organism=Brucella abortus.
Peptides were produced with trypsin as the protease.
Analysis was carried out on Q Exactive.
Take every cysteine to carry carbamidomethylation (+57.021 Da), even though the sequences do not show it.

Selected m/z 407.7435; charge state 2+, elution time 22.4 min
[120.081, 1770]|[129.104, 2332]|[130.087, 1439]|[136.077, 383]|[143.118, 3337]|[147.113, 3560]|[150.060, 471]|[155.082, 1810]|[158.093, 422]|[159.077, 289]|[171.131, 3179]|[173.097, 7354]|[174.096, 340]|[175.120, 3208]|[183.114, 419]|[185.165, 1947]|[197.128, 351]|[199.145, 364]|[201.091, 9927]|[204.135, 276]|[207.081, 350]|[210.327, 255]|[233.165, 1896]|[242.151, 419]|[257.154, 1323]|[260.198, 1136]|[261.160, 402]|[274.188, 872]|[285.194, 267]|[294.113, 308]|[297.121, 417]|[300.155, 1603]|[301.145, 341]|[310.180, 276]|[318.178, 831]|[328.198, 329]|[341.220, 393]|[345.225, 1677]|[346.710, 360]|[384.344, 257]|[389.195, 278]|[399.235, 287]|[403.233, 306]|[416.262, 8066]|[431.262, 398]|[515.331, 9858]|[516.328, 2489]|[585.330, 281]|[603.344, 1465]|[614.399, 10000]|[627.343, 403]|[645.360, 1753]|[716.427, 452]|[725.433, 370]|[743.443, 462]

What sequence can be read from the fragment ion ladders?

For the precursor at m/z 407.7435 in charge state 2+, the neutral mass is 813.472 Da.

y series, read from the C-terminus, starting from water plus a proton (19.018):
y1 175.120: +156.102 = R
y2 274.188: +99.068 = V
y3 345.225: +71.037 = A
y4 416.262: +71.037 = A
y5 515.331: +99.069 = V
y6 614.399: +99.068 = V
y7 743.443: +129.044 = E
What remains between the final y ion and the whole peptide (MH+)? 71.04 = A

The peptide in the match is AEVVAAVR, at 813.471 Da by calculation.

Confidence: almost certain
Peak annotations: y6+ 614.40, y5+ 515.33, y4+ 416.26, y1+ 175.12, y3+ 345.23, b3+ 300.16, y2+ 274.19, y7+ 743.44, y1-NH3+ 158.09, internal VAA 242.15, internal VVAA 341.22, y7-H2O+ 725.43, internal VV 199.15, y3-NH3+ 328.20, parent-NH3++ 399.24